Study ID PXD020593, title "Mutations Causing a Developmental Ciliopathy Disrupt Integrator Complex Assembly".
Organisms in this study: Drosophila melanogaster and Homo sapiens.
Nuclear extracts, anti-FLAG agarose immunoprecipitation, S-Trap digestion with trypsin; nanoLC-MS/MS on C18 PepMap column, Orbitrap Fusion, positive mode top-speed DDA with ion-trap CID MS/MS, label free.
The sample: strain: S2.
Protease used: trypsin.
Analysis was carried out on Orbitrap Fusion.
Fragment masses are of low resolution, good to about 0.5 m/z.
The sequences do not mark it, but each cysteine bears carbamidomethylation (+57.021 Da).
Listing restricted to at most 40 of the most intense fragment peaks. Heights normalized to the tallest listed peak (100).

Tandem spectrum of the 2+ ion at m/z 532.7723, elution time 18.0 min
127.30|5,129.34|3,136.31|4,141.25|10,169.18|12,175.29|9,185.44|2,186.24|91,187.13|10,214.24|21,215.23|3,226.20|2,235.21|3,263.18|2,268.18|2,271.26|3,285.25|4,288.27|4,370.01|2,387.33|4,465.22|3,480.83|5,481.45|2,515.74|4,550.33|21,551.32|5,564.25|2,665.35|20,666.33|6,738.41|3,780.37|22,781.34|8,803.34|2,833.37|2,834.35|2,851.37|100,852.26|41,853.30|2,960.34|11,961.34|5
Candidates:
* NVADDYVIR: almost certain, 99%
Mods: none | Chemical formula: C46H73N13O16 | Calculated monoisotopic mass: 1063.5298 Da | Mass error: +0.2 ppm | Explained intensity: 79% | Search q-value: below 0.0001 | Protein match: Integrator complex subunit 8 (IntS8, A1ZAK1) | Position in protein: 883-891 | Precursor neutral mass: 1063.530 Da
Marked peaks:
ion	m/z
y1	175.29
y2	288.27
y3	387.33
y4	550.33
y5	665.35
y6	780.37
y7	851.37
b2	214.24
b3	285.25
y2-NH3	271.26
y7-H2O	833.37
b3-NH3	268.18
a2	186.24
imm(Y)	136.31
y4 isotope	551.32
y5 isotope	666.33
y6 isotope	781.34
y7 isotope	852.26